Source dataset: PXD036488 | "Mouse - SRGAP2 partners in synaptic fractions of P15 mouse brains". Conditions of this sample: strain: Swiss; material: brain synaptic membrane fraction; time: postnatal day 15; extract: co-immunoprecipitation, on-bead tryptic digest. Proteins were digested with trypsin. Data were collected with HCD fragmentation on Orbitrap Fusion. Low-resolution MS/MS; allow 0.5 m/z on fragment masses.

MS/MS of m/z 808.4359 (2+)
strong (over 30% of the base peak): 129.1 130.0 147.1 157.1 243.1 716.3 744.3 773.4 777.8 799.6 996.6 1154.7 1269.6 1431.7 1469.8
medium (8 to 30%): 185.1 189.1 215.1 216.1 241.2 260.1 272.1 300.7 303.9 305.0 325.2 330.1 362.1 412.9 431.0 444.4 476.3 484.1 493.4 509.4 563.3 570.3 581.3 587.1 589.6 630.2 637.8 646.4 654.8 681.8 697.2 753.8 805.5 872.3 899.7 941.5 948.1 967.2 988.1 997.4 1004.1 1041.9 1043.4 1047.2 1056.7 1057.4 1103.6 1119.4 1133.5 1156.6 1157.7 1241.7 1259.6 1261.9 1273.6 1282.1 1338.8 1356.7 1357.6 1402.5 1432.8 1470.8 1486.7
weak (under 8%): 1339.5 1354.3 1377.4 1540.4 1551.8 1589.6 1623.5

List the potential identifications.
1. AISAENERVGELSLK | secure

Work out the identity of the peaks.
129.1 is y1-H2O, 147.1 is y1, 157.1 is a2, 185.1 is b2, 260.1 is y2, 272.1 is b3, 325.2 is b4-H2O, 646.4 is y6, 716.3 is y13++, 773.4 is y14++, 799.6 is p-H2O++, 1156.6 is b11, 1241.7 is a12, 1269.6 is b12, 1273.6 is y11, 1338.8 is b13-H2O, 1339.5 is b13-NH3, 1356.7 is b13, 1357.6 is b13 isotope, 1431.7 is y13, 1432.8 is y13 isotope, 1469.8 is b14, 1470.8 is b14 isotope